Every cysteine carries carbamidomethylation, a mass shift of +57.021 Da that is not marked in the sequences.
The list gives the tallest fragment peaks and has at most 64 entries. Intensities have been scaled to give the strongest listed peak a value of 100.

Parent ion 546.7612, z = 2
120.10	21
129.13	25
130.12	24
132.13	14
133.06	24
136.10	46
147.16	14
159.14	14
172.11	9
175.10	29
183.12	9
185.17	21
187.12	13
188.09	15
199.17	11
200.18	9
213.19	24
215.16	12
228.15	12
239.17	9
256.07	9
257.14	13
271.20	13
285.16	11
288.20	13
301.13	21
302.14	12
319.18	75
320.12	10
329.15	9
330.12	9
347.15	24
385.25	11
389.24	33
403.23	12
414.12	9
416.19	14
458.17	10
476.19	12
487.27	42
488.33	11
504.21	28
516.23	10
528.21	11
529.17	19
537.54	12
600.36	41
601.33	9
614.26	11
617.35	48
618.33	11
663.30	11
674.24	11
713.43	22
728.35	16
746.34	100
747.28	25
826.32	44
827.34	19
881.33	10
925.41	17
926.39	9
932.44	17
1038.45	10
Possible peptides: {"CWELDTLR": "99%"}
Formula: C47H73N13O15S
Mass error: +0.8 ppm
Fragment matches:
- 746.34: y_6+
- 319.18: a_2+
- 617.35: y_5+
- 487.27: y_4-NH3+
- 600.36: y_5-NH3+
- 389.24: y_3+
- 175.10: y_1+
- 504.21: y_4+
- 747.28: y_6+ isotope
- 347.15: b_2+
- 133.06: a_1+
- 932.44: y_7+
- 728.35: y_6-H2O+
- 159.14: imm(W)
- 288.20: y_2+
- 271.20: y_2-NH3+
- 476.19: b_3+
- 618.33: y_5+ isotope
- 488.33: y_4-NH3+ isotope
- 458.17: b_3-H2O+
- 601.33: y_5-NH3+ isotope
- 329.15: b_2-H2O+

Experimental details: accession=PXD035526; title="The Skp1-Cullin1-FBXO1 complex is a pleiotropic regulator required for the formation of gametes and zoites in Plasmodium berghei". Organism(s): Plasmodium berghei anka. Sample conditions: strain: ANKA; extract: anti-HA co-immunoprecipitation. MS2 resolution: low (0.5 m/z tolerance).